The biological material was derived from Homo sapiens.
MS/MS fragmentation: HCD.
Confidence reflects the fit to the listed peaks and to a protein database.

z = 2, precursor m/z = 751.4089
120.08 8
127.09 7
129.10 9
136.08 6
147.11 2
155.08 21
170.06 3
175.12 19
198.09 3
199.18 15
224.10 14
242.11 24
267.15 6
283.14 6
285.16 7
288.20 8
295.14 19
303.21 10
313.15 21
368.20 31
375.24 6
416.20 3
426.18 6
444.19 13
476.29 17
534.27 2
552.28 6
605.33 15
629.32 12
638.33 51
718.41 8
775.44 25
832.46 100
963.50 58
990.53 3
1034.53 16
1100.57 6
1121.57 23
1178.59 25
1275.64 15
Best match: LLPGSAMGGLETSLR
Posterior probability: 0.99
Formula: C64H112N18O21S; Protein's organism: Homo sapiens; Precursor neutral mass: 1500.803 Da; Order not fixed by the main ion series: none
Interpreted peaks: 175.12 is y1, 288.20 is y2, 375.24 is y3, 476.29 is y4, 605.33 is y5, 718.41 is y6, 775.44 is y7, 832.46 is y8, 963.50 is y9, 1034.53 is y10, 1121.57 is y11, 1178.59 is y12, 1275.64 is y13, 638.33 is y13++, 552.28 is y11-H2O++, 629.32 is y13-H2O++, 199.18 is a2, 127.09 is internal PG-CO, 155.08 is internal PG, 224.10 is internal PGS-H2O, 242.11 is internal PGS, 313.15 is internal PGSA, 444.19 is internal PGSAM